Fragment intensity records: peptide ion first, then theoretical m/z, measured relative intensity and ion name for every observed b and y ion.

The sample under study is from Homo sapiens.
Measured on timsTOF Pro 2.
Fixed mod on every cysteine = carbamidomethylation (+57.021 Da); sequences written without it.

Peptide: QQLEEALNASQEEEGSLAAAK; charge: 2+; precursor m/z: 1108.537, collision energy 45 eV
360.224 68 y4
499.251 52 b4
560.340 94 y6
617.362 86 y7
628.294 51 b5
699.331 69 b6
746.404 100 y8
812.415 46 b7
875.447 87 y9
926.458 49 b8
997.495 41 b9
1212.585 31 b11
1219.580 52 y12
1290.617 28 y13

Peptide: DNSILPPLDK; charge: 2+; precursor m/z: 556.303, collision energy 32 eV
262.140 18 y2
317.109 28 b3
375.224 4 y3
430.193 24 b4
472.277 49 y4
543.277 15 b5
569.329 81 y5
682.413 100 y6
795.497 5 y7
882.529 13 y8

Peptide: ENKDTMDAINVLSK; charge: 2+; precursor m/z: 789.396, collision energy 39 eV
234.145 100 y2
347.229 64 y3
372.188 91 b3
487.215 51 b4
560.340 65 y5
673.424 31 y6
744.461 53 y7
834.330 82 b7
859.488 64 y8
990.529 99 y9
1091.577 66 y10
1132.494 24 b10

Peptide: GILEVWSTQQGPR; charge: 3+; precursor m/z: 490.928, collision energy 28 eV
284.197 76 b3
329.193 78 y3
387.199 45 y7++
413.239 39 b4
457.252 58 y4
480.238 53 y8++
512.308 100 b5
585.310 46 y5
686.358 44 y6
773.390 38 y7
959.469 50 y8